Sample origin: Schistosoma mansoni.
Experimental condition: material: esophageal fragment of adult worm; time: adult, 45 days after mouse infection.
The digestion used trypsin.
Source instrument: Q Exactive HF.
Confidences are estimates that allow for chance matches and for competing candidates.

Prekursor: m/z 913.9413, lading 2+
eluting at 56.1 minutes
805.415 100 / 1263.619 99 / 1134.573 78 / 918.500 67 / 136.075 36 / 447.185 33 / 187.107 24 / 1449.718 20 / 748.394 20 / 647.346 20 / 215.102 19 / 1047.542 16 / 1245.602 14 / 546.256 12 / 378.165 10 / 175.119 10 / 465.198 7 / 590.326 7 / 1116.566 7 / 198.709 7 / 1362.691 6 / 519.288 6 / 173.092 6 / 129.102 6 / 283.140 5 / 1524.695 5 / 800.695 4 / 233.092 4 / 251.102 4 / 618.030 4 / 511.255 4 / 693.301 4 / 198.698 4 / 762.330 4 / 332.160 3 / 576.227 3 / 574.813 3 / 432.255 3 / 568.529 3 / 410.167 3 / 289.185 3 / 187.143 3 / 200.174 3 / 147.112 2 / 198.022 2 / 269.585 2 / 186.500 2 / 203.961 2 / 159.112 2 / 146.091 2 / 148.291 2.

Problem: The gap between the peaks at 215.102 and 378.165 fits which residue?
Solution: Gap of 163.063 observed, consistent with residue mass 163.063 for tyrosine (Y).

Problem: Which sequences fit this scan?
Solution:
- DVYSVESELGTGASGTVR, 0.99

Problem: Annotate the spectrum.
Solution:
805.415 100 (y9) / 1263.619 99 (y13) / 1134.573 78 (y12) / 918.500 67 (y10) / 136.075 36 (immonium Y) / 447.185 33 (b4-H2O) / 187.107 24 (a2) / 1449.718 20 (y15) / 748.394 20 (y8) / 647.346 20 (y7) / 215.102 19 (b2) / 1047.542 16 (y11) / 1245.602 14 (y13-H2O) / 546.256 12 (b5-H2O) / 378.165 10 (b3) / 175.119 10 (y1) / 465.198 7 (b4) / 590.326 7 (y6) / 1116.566 7 (y12-H2O) / 198.709 7 (n/a) / 1362.691 6 (y14) / 519.288 6 (y5) / 173.092 6 (n/a) / 129.102 6 (n/a) / 283.140 5 (n/a) / 1524.695 5 (n/a) / 800.695 4 (n/a) / 233.092 4 (int YS-H2O) / 251.102 4 (int YS) / 618.030 4 (n/a) / 511.255 4 (n/a) / 693.301 4 (n/a) / 198.698 4 (n/a) / 762.330 4 (b7-H2O) / 332.160 3 (n/a) / 576.227 3 (n/a) / 574.813 3 (n/a) / 432.255 3 (y4) / 568.529 3 (n/a) / 410.167 3 (n/a) / 289.185 3 (n/a) / 187.143 3 (n/a) / 200.174 3 (n/a) / 147.112 2 (n/a) / 198.022 2 (n/a) / 269.585 2 (n/a) / 186.500 2 (n/a) / 203.961 2 (n/a) / 159.112 2 (n/a) / 146.091 2 (n/a) / 148.291 2 (n/a).

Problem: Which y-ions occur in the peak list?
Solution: y1, y4, y5, y6, y7, y8, y9, y10, y11, y12, y13, y14 and y15.

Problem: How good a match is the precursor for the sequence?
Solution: The calculated value is m/z 913.9420, and the resulting error is -0.7 ppm.

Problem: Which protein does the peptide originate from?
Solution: non-specific serine/threonine protein kinase (G4VIN1), residues 188 to 205.